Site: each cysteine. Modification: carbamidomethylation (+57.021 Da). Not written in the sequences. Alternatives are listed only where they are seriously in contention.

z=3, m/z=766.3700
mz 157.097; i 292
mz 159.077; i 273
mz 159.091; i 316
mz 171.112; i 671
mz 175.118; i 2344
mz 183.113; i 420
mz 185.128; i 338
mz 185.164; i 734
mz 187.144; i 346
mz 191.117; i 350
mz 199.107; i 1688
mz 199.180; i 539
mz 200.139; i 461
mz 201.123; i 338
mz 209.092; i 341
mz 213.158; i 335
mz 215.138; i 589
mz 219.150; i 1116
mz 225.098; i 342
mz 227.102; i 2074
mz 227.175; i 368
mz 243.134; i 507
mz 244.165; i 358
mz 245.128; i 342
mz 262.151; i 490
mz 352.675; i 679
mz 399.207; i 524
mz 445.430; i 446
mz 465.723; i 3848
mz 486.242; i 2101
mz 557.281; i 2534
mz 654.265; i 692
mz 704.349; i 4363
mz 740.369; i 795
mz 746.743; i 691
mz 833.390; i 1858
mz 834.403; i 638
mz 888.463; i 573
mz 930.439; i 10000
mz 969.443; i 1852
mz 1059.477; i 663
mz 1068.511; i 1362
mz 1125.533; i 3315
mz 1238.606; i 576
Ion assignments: y_1 at 175.118, y_2 at 262.151, y_3 at 399.207, y_4 at 486.242, y_5 at 557.281, y_6 at 704.349, y_6++ at 352.675, y_7 at 833.390, y_8 at 930.439, y_8++ at 465.723, y_9 at 1059.477, b_6 at 740.369, b_8 at 969.443, b_9 at 1068.511, b_10 at 1125.533, b_11 at 1238.606, y_2-NH3 at 245.128, a_2 at 219.150, VG internal at 157.097, AS internal at 159.077, GL internal at 171.112, EP-CO internal at 199.107, EP-H2O internal at 209.092, LE-CO internal at 215.138, SH internal at 225.098, EP internal at 227.102, LE internal at 243.134
Candidate: FVENHLNDVGLEPEFASHSR, confident, 99%
Mods: none | Formula: C101H149N29O33 | Calculated mass: 2296.0873 Da | Error: +0.4 ppm | Matched intensity: 85% | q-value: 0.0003 | Stretches of unproven order: F1-L6, N7-D8

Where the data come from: The protein sample was treated with trypsin for digestion. Analysis was carried out on Orbitrap Fusion.